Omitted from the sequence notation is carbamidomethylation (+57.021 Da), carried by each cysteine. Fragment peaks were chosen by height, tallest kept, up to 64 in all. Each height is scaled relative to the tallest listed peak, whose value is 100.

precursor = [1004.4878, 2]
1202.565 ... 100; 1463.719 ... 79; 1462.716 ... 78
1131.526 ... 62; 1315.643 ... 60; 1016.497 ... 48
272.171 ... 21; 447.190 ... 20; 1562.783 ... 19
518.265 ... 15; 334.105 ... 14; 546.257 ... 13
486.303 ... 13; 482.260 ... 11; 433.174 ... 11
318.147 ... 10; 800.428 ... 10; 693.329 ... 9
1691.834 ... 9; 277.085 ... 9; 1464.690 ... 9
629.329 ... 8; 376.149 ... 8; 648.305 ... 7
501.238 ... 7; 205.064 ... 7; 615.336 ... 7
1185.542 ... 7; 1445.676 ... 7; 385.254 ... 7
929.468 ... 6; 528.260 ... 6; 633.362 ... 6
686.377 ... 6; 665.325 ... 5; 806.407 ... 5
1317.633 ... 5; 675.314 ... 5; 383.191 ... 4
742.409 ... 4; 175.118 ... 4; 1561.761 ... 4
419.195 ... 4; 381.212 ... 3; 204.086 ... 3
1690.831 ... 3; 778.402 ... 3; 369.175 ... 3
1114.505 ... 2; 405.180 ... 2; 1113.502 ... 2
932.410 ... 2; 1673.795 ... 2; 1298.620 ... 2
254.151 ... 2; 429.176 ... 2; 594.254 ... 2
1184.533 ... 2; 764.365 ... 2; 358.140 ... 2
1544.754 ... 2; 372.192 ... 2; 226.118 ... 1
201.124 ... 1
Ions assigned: y1 +R (175.118) | y2 +P (272.171) | y3 +L (385.254) | y4 +T (486.303) | y6 +AE (686.377) | y7 +N (800.428) | y8 +E (929.468) | y9 +S (1016.497) | y10 +D (1131.526) | y11 +A (1202.565) | y12 +L (1315.643) | y13 +F (1462.716) | y15 +EV (1690.831) | b3 +LGM[+15.9949] (318.147) | b4 +E (447.190) | b5 +V (546.257) | b6 +F (693.329) | b7 +L (806.407) | y10-H2O (1113.502) | y10-NH3 (1114.505) | y11-NH3 (1185.542) | y12-NH3 (1298.620) | y13-NH3 (1445.676) | y14-NH3 (1544.754) | y15-NH3 (1673.795) | b3-CH4SO (254.151) | b4-CH4SO (383.191) | b4-H2O (429.176) | b5-CH4SO (482.260) | b6-CH4SO (629.329) | b6-H2O (675.314) | b7-CH4SO (742.409) | a4 (419.195) | a5 (518.265) | int(GM[+15.9949]) (205.064) | int(M[+15.9949]E) (277.085) | int(GM[+15.9949]E) (334.105) | int(GM[+15.9949]EV) (433.174) | y13 isotope (1463.719)
Candidates, best first:
  LGM[+15.9949]EVFLADSENAETLPR 0.99
PTMs: oxidation on M3
Precursor error: -0.4 ppm
Explained intensity: 85%
Backbone bonds with an ion: 14 of 17
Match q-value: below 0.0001
Organism: Sordaria macrospora

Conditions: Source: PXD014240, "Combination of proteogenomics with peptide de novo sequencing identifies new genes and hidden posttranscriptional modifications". Species of origin: Sordaria macrospora. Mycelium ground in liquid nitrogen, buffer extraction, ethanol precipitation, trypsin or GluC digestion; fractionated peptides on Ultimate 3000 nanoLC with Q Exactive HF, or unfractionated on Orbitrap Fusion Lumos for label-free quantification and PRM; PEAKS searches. For digestion, trypsin was used.